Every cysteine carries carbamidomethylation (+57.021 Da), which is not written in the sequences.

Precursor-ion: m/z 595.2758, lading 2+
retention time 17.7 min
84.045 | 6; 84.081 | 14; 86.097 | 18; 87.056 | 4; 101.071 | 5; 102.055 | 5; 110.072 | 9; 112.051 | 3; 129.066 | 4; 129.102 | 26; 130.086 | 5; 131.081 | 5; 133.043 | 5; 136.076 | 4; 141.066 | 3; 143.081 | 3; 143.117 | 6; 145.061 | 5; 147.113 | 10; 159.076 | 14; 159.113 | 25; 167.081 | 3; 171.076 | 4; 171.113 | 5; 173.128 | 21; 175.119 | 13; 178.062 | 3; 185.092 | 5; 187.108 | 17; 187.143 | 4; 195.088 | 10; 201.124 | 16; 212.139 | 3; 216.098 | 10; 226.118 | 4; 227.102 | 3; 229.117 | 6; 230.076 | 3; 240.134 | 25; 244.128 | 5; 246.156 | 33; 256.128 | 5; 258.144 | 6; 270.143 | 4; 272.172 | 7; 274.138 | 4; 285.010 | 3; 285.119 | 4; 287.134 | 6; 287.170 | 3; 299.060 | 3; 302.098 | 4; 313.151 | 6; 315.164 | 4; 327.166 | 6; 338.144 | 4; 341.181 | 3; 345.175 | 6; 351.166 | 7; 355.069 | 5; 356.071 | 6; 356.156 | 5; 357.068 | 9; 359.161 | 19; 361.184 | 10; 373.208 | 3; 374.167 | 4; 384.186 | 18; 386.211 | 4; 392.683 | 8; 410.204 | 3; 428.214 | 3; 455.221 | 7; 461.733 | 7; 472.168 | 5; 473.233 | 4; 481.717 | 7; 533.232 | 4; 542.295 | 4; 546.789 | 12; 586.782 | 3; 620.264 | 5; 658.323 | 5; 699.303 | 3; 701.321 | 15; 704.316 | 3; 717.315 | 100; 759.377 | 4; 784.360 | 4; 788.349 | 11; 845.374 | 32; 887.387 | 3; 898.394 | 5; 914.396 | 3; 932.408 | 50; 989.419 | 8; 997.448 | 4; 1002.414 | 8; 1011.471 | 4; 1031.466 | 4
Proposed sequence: ASVSGAPSGDDAR
Reliability: 0.99
Alternatives: none close
Mods: none
Formula: C46H76N16O21
Theoretical neutral mass: 1188.5371 Da
Mass error: -0.0 ppm
Matched intensity: 56%
Bond coverage: 10 of 12
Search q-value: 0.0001
Protein match: Ankyrin repeat protein 3 (GL50803_0061564, A0A644EY11)
Protein's organism: Giardia intestinalis
Explained peaks: y1 at 175.12, y2 at 246.16, y3 at 361.18, y5 at 533.23, y6 at 620.26, y7 at 717.32, y7^2 at 359.16, y8 at 788.35, y9 at 845.37, y10 at 932.41, y11 at 1031.47, b2 at 159.08, b3 at 258.14, b4 at 345.18, b6 at 473.23, y7-H2O at 699.30, y10-H2O at 914.40, b2-H2O at 141.07, b3-H2O at 240.13, b4-H2O at 327.17, b5-H2O at 384.19, b6-H2O at 455.22, a2 at 131.08, int(GA-CO) at 101.07, int(GA) at 129.07, int(SG) at 145.06, int(SV-CO) at 159.11, int(PS-H2O) at 167.08, int(PS) at 185.09, int(SV) at 187.11, int(SGA) at 216.10, int(GAP) at 226.12, int(VSG) at 244.13, int(APS) at 256.13, int(SVS) at 274.14, int(DDA) at 302.10, int(SGAP) at 313.15, int(VSGA) at 315.16, int(PSGDD) at 472.17

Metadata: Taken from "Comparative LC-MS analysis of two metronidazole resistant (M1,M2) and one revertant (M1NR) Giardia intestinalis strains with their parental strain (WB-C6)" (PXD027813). Taxon: Giardia lamblia ATCC 50803. Conditions of this sample: material: trophozoite cells; medium: TYI-S-33; strain: WB-C6; genotype: parental, metronidazole sensitive. The proteins were cleaved with trypsin. Precursors were fragmented using HCD; instrument: Q Exactive Plus.